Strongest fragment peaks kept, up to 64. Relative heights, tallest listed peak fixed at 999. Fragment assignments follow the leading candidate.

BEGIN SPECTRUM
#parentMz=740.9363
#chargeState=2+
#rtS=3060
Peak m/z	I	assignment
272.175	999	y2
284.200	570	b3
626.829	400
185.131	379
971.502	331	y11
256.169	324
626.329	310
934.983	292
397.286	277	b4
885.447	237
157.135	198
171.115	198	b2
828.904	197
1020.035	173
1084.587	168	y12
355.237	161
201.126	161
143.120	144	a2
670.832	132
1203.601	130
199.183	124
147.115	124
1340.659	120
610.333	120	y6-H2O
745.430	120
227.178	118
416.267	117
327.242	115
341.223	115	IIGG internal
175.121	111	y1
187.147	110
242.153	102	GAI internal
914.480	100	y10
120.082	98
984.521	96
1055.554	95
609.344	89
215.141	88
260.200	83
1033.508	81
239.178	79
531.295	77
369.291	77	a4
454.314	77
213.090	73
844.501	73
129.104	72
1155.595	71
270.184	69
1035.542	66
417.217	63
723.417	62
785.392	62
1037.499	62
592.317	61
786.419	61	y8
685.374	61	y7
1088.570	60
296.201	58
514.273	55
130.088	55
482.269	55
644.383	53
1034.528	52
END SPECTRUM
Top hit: AVIIIGGATGAIGDPR
Estimated probability: 0.99
Elemental formula: C65H113N19O20
Theoretical neutral mass: 1479.8409 Da
Explained intensity: 36%
Backbone bonds with an ion: 9 of 15
Observed mass: 1479.858 Da
Stretches of unproven order: A1-V2, G7-A8, G10-D14

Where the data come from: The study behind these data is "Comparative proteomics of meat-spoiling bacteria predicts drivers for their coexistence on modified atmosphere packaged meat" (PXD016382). The sample: material: bacterial cells; medium: meat simulation medium; time: exponential growth phase. Digestion: trypsin. How were the spectra acquired? On Q Exactive HF-X, using HCD.